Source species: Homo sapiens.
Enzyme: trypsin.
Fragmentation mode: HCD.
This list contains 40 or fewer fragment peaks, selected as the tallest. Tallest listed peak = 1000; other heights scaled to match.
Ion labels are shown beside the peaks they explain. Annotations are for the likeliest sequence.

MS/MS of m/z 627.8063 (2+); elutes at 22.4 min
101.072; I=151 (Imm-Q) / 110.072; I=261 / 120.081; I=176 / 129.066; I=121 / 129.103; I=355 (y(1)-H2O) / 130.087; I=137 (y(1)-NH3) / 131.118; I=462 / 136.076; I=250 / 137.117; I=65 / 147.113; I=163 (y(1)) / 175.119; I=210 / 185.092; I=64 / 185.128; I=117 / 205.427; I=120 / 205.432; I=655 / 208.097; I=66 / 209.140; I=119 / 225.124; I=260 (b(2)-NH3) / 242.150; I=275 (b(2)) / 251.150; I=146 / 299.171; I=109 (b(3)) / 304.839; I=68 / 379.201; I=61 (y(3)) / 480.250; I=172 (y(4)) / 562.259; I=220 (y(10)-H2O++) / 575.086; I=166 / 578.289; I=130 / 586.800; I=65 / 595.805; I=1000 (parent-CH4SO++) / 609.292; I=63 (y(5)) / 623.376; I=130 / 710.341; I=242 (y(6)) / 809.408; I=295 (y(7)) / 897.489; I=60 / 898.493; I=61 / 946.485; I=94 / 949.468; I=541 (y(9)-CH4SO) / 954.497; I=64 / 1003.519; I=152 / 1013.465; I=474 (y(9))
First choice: LQGM[Oxidation]VTETTMK (99%)
Modifications: oxidation on M4; Molecular formula: C51H91N13O19S2; Calculated monoisotopic mass: 1253.5996 Da; Mass error: -1.2 ppm; Backbone bonds with an ion: 8 of 10; Protein match: Kinesin-like protein KIF23 (KIF23, Q02241); Precursor neutral mass: 1253.598 Da; Stretches of unproven order: L1-Q2, T9-M10